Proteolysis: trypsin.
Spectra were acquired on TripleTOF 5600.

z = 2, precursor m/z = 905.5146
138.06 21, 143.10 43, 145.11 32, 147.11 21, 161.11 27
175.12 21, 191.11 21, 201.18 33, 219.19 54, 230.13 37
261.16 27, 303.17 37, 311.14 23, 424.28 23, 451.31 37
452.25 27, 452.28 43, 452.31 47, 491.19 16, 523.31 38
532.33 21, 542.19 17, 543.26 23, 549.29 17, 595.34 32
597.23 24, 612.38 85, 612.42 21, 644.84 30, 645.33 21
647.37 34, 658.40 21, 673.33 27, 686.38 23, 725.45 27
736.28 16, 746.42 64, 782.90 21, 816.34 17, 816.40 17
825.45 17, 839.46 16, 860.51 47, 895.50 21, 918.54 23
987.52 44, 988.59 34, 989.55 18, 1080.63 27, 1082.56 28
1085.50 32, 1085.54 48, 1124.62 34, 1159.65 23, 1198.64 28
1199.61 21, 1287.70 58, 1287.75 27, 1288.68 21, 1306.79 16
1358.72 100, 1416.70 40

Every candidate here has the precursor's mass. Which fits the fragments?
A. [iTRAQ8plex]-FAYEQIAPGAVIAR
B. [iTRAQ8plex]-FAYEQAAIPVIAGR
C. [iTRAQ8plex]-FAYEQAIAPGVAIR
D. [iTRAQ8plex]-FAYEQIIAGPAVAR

Answer: B
Matched b and y ions per candidate: 6 for A, 10 for B, 8 for C and 6 for D.

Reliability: 99%
Fragment matches: y13 = 1358.72, y6 = 612.38, y12 = 1287.70, b7 = 1085.54, b1 = 452.28, b2 = 523.31, y3 = 303.17, y11 = 1124.62, y6-17 = 595.34, b8 = 1198.64, b3 = 686.38, a1 = 424.28, y1 = 175.12